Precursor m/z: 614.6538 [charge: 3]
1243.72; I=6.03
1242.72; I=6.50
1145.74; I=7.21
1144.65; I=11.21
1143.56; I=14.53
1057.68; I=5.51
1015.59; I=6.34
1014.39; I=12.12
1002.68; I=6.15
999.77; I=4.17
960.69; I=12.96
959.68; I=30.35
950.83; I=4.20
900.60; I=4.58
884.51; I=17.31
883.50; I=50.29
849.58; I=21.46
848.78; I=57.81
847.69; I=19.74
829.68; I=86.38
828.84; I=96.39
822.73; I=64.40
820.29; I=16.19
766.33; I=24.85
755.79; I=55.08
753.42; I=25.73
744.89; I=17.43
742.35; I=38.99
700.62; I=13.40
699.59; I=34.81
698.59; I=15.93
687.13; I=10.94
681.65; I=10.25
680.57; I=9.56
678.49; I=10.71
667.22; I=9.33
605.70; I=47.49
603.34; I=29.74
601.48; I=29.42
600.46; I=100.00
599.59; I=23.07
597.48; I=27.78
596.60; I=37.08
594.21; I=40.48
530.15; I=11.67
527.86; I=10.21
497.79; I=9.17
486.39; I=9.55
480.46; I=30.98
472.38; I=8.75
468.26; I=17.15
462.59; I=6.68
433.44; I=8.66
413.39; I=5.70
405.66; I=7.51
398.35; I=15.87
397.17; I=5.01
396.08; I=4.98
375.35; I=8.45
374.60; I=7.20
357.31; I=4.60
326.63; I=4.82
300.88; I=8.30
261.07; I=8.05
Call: (+57.02)-KFNYSSVMEVPKIDK
Match probability: 55%
Could also be: K(+57.02)FNYSSVMEVPKIDK (10%); other (35%)
Neutral mass: 1840.940 Da
Explained peaks for the leading candidate: 300.88 -> y5(2+), 357.31 -> y3-H2O, 375.35 -> y3, 433.44 -> b7-H2O(2+), 480.46 -> y8(2+), 486.39 -> y4-NH3, 527.86 -> b13(3+), 530.15 -> y9(2+), 600.46 -> y5, 601.48 -> y5 13C, 698.59 -> y12(2+), 699.59 -> y6, 700.62 -> y6 13C, 755.79 -> y13(2+), 848.78 -> b14(2+), 883.50 -> b7, 884.51 -> b7 13C, 959.68 -> y8, 960.69 -> y8 13C, 1143.56 -> b9, 1144.65 -> b9 13C, 1242.72 -> b10, 1243.72 -> b10 13C

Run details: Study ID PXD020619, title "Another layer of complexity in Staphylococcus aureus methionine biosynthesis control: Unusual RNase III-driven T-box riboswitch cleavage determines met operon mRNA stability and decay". Sample: Staphylococcus aureus subsp. aureus str. Newman. Sample conditions: strain: Newman; material: cells; medium: chemically defined medium without methionine; treatment: methionine addition after methionine deprivation; dose: 10 mM methionine. The sample was digested using trypsin. The fragment scans are low resolution (about ±0.5 m/z).